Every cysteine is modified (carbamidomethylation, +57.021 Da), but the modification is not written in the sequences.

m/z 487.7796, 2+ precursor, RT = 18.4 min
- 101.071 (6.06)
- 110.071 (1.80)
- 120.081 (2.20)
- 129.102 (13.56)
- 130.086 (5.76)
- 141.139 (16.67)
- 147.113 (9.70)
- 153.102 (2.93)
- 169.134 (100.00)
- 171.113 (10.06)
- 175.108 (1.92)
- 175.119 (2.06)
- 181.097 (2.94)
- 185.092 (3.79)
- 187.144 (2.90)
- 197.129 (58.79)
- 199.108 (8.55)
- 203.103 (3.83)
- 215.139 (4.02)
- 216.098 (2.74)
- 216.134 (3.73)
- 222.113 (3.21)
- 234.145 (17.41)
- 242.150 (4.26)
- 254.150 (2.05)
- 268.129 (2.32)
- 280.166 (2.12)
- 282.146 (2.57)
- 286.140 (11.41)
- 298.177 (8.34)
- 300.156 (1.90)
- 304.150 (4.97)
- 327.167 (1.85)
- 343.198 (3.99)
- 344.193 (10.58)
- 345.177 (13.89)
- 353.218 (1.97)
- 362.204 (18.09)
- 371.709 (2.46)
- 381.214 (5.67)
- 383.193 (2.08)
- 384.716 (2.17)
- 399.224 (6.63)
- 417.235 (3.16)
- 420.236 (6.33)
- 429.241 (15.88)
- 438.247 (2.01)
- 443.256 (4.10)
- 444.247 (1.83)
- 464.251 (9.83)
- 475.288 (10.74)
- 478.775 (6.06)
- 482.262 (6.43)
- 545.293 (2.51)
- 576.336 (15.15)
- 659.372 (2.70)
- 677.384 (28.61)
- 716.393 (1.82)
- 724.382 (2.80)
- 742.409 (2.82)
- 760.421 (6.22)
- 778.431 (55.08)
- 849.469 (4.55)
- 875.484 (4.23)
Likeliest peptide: [+26.0157]-VATTTIQSK (fair)
Assigned peaks:
- 101.071 (6.06) = immonium Q
- 110.071 (1.80) = none
- 120.081 (2.20) = none
- 129.102 (13.56) = y1-H2O
- 130.086 (5.76) = y1-NH3
- 141.139 (16.67) = none
- 147.113 (9.70) = y1
- 153.102 (2.93) = none
- 169.134 (100.00) = a2
- 171.113 (10.06) = none
- 175.108 (1.92) = int TT-CO
- 175.119 (2.06) = none
- 181.097 (2.94) = none
- 185.092 (3.79) = int TT-H2O
- 187.144 (2.90) = int TI-CO
- 197.129 (58.79) = b2
- 199.108 (8.55) = none
- 203.103 (3.83) = int TT
- 215.139 (4.02) = int TI
- 216.098 (2.74) = int QS
- 216.134 (3.73) = y2-H2O
- 222.113 (3.21) = none
- 234.145 (17.41) = y2
- 242.150 (4.26) = int IQ
- 254.150 (2.05) = none
- 268.129 (2.32) = none
- 280.166 (2.12) = b3-H2O
- 282.146 (2.57) = none
- 286.140 (11.41) = int TTT-H2O
- 298.177 (8.34) = b3
- 300.156 (1.90) = none
- 304.150 (4.97) = int TTT
- 327.167 (1.85) = none
- 343.198 (3.99) = int TIQ
- 344.193 (10.58) = y3-H2O
- 345.177 (13.89) = y3-NH3
- 353.218 (1.97) = none
- 362.204 (18.09) = y3
- 371.709 (2.46) = none
- 381.214 (5.67) = b4-H2O
- 383.193 (2.08) = none
- 384.716 (2.17) = none
- 399.224 (6.63) = b4
- 417.235 (3.16) = int TTTI
- 420.236 (6.33) = none
- 429.241 (15.88) = none
- 438.247 (2.01) = none
- 443.256 (4.10) = none
- 444.247 (1.83) = int TTIQ
- 464.251 (9.83) = none
- 475.288 (10.74) = y4
- 478.775 (6.06) = prec-H2O²⁺
- 482.262 (6.43) = b5-H2O
- 545.293 (2.51) = none
- 576.336 (15.15) = y5
- 659.372 (2.70) = y6-H2O
- 677.384 (28.61) = y6
- 716.393 (1.82) = none
- 724.382 (2.80) = b7-NH3
- 742.409 (2.82) = none
- 760.421 (6.22) = y7-H2O
- 778.431 (55.08) = y7
- 849.469 (4.55) = y8
- 875.484 (4.23) = none

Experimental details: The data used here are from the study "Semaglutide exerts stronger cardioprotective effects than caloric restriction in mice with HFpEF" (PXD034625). Organism of origin: Mus musculus. Aged female mice were fed a high-fat diet with angiotensin II infusion to model HFpEF, then treated with semaglutide, vehicle or pair feeding, and compared with chow controls. Left ventricle and plasma proteomes were measured. The peptides result from digestion with trypsin. The method of fragmentation was HCD.